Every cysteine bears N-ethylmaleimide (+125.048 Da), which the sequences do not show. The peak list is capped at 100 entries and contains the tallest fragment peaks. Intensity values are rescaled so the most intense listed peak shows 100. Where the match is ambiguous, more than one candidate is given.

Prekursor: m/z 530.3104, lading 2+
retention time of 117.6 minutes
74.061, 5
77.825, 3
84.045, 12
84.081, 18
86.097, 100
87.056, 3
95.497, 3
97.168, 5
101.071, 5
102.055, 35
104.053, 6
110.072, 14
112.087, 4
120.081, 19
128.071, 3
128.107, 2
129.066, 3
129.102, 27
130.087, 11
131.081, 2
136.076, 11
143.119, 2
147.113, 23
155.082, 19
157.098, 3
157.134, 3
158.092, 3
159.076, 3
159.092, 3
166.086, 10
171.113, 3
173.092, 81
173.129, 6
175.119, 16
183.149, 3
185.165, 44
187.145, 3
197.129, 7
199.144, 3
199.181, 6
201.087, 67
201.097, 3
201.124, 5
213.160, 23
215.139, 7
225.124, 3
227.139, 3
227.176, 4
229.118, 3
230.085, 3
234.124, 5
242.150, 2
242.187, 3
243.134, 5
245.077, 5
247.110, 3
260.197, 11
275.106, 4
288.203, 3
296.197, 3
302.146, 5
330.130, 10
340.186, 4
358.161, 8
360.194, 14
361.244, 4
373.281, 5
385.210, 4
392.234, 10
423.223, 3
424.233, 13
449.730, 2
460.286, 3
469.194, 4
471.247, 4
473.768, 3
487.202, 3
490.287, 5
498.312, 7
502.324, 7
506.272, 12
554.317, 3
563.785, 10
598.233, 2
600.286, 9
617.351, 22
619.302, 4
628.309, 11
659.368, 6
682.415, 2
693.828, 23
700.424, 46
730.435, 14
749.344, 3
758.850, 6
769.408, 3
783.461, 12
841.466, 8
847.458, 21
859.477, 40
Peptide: LVM[Oxidation]PLETLK (confidence 0.99)
Calculated mass: 1058.6046 Da; Precursor error: +1.6 ppm; Explained intensity: 43%; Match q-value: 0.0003; Precursor neutral mass: 1058.606 Da; Residues the ladder does not order: P4-L5
Fragment ions: 86.097 immonium L/I, 700.424 y6, 185.165 a2, 102.055 immonium E, 129.102 y1-H2O, 147.113 y1, 213.160 b2, 847.458 y7, 84.081 immonium K-NH3, 360.194 b3, 424.233 y7²⁺, 84.045 immonium E-H2O, 783.461 y7-CH4SO, 130.087 y1-NH3, 260.197 y2, 392.234 y7-CH4SO²⁺, 498.312 precursor-CH4SO²⁺, 104.053 immonium M, 490.287 y4, 74.061 immonium T, 361.244 y3, 340.186 internal PLE, 296.197 b3-CH4SO, 554.317 internal PLETL, 473.768 y8²⁺, 242.187 y2-H2O, 682.415 y6-H2O
Probably co-isolated: AEEIDELIK (2+), giving 201.087 b2, 330.130 b3, 373.281 y3, 502.324 y4, 617.351 y5, 730.435 y6, 859.477 y7

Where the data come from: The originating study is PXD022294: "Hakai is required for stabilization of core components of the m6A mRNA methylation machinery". Species: Drosophila melanogaster. The digesting enzyme was trypsin. Instrument and fragmentation method: Q Exactive Plus, HCD.